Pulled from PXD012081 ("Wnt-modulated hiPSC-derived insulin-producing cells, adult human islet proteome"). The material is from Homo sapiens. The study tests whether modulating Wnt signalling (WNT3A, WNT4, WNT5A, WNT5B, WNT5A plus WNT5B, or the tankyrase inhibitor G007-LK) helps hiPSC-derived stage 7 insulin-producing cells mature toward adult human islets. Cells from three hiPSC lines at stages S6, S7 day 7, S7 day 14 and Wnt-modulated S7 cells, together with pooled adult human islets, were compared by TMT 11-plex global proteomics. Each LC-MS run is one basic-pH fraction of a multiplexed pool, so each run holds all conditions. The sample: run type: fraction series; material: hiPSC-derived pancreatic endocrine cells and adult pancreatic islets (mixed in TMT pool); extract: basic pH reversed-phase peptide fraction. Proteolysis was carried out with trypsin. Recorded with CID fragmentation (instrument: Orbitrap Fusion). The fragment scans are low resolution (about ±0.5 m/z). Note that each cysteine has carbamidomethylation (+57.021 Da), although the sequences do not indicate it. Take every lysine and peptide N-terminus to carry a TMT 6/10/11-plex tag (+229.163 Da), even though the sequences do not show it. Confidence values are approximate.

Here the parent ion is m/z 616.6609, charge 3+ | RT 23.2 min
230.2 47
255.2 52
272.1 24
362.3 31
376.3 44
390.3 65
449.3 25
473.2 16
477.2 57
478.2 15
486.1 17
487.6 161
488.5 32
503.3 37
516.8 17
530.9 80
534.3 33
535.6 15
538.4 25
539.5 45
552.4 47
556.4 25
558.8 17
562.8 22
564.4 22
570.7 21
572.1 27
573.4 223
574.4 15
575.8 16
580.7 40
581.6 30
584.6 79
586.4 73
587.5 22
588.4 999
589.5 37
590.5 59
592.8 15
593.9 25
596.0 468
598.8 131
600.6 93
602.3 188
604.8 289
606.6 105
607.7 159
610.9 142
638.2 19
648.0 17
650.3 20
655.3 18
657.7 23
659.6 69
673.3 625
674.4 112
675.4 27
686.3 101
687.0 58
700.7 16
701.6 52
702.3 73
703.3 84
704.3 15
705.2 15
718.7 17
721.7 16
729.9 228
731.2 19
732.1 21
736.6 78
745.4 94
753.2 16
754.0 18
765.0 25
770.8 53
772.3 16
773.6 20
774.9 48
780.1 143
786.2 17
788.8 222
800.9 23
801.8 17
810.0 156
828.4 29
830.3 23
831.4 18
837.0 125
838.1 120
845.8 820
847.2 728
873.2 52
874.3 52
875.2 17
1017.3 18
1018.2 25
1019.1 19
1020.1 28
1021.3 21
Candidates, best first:
1) CSPEKDGLGSSPR | 99%
Modifications: only the fixed ones
Chemical formula: C71[13C]8H132N20[15N]2O26S
Calculated mass: 1846.9613 Da
Mass error: -0.2 ppm
Protein match: Cationic amino acid transporter 2 (SLC7A2, P52569)
Location: 445-457
Stretches of unproven order: P3-E4, K5-D6, G7-L8, G9-S10, P12-R13
What each peak is:
y2 272.1
y5 503.3
y9^2 573.4
y11^2 686.3
y12^2 729.9
b1 390.3
b2 477.2
b4 703.3
b6^2 588.4
b10^2 745.4
b11^2 788.8
b11-H2O^2 780.1
a1 362.3
a2 449.3
y7 or b8^2 673.3
prec-H2O^3 610.9
b2 13C 478.2
b4 13C 704.3